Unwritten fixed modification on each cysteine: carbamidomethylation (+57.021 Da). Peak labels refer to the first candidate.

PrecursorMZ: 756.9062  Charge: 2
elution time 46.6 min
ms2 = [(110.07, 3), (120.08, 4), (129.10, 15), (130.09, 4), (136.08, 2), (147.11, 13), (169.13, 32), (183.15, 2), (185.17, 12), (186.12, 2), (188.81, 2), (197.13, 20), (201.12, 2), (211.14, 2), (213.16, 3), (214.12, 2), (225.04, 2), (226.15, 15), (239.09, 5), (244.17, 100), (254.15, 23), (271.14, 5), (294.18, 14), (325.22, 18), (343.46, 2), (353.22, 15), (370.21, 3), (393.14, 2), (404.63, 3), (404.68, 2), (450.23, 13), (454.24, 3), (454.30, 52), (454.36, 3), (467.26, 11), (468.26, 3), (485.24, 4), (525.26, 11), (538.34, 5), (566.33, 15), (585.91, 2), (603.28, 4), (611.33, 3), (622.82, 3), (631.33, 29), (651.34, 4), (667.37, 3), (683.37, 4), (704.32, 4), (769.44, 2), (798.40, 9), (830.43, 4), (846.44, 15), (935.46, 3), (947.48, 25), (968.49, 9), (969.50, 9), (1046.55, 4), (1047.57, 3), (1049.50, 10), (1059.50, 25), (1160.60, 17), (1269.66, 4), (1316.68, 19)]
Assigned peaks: 147.11 -> y1 +K, 244.17 -> y2 +P, 454.30 -> y4 +PI, 683.37 -> y7 +GGD, 846.44 -> y8 +Y, 947.48 -> y9 +T, 1046.55 -> y10 +V, 1160.60 -> y11 +N, 1316.68 -> y13 +GV, 197.13 -> b2 +PV, 254.15 -> b3 +G, 353.22 -> b4 +V, 467.26 -> b5 +N, 566.33 -> b6 +V, 667.37 -> b7 +T, 830.43 -> b8 +Y, 1059.50 -> b11 +GGD, 1269.66 -> b13 +PI, 129.10 -> y1-H2O, 130.09 -> y1-NH3, 450.23 -> b5-NH3, 169.13 -> a2, 226.15 -> a3, 325.22 -> a4, 538.34 -> a6, 183.15 -> internal PI-CO, 186.12 -> internal VN-CO, 201.12 -> internal VT, 211.14 -> internal PI, 214.12 -> internal VN, 271.14 -> internal GVN, 370.21 -> internal VGVN, 393.14 -> internal YGGD, 136.08 -> Y immonium
What it could be:
* PVGVNVTYGGDPIPK	99%
Chemical formula: C69H109N17O21 | Error: -0.4 ppm | Intensity explained: 74% | Protein: Filamin-A (FLNA, P21333) | Taxon: Homo sapiens | Neutral mass: 1511.798 Da | Residues whose order the peaks leave open: P1-V2, G9-D11, P12-I13

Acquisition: Species of origin: Homo sapiens. The experiment used HCD for fragmentation.